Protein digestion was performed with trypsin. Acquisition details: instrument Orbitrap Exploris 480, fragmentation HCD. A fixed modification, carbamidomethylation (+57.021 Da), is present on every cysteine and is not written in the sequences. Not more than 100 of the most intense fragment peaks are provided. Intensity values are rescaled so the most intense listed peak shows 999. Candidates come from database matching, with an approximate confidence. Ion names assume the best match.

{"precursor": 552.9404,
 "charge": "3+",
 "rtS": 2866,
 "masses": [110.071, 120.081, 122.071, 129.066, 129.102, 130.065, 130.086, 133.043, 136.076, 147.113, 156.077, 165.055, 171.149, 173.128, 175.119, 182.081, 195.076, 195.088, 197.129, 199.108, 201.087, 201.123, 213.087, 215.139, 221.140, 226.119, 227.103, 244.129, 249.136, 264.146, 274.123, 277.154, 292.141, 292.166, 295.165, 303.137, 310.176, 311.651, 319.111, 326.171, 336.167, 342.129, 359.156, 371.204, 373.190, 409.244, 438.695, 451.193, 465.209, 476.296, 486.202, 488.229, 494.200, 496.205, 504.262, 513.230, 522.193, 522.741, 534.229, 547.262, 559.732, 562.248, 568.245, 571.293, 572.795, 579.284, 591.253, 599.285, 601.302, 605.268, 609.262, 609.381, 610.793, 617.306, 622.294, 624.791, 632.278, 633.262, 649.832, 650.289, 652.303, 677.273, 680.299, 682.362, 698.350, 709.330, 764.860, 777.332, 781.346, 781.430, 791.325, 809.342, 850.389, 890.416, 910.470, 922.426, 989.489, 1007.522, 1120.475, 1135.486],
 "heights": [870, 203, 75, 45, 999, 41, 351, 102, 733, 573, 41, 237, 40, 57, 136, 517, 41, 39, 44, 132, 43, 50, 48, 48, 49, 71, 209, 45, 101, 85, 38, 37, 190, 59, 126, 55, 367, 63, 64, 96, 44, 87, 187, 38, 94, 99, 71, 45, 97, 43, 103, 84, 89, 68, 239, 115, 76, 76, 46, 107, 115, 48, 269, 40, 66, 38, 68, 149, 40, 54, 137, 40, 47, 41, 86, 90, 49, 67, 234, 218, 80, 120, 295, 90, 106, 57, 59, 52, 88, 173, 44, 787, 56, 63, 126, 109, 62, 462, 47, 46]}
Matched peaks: 147.113 is y1 | 310.176 is y2 | 409.244 is y3 | 682.362 is y5 | 781.430 is y6 | 910.470 is y7 | 1007.522 is y8 | 504.262 is y8^2 | 572.795 is y9^2 | 601.302 is y10^2 | 649.832 is y11^2 | 764.860 is y13^2 | 244.129 is b2 | 359.156 is b3 | 513.230 is b5 | 650.289 is b6 | 438.695 is b8^2 | 488.229 is b9^2 | 1135.486 is b10 | 568.245 is b10^2 | 624.791 is b11^2 | 129.102 is y1-H2O | 130.086 is y1-NH3 | 292.166 is y2-H2O | 226.119 is b2-H2O | 227.103 is b2-NH3 | 342.129 is b3-NH3 | 496.205 is b5-NH3 | 632.278 is b6-H2O | 633.262 is b6-NH3 | 559.732 is b10-NH3^2 | 622.294 is a6 | 547.262 is precursor-NH3^3 | 195.088 is int. GH | 213.087 is int. DP | 274.123 is int. CI | 292.141 is int. PGH | 326.171 is int. PEV | 373.190 is int. VCI | 486.202 is int. PEVC | 599.285 is int. PEVCI | 617.306 is int. PGHPEV | 698.350 is int. PEVCIV | 110.071 is immonium H | 133.043 is immonium C(cam) | 136.076 is immonium Y
Sequences that fit:
#1 KDDPGHPEVCIVYK	confident
Modified residues: only the fixed ones; Monoisotopic mass: 1655.7977 Da; Error: +1.0 ppm; Backbone bonds with an ion: 13 of 13; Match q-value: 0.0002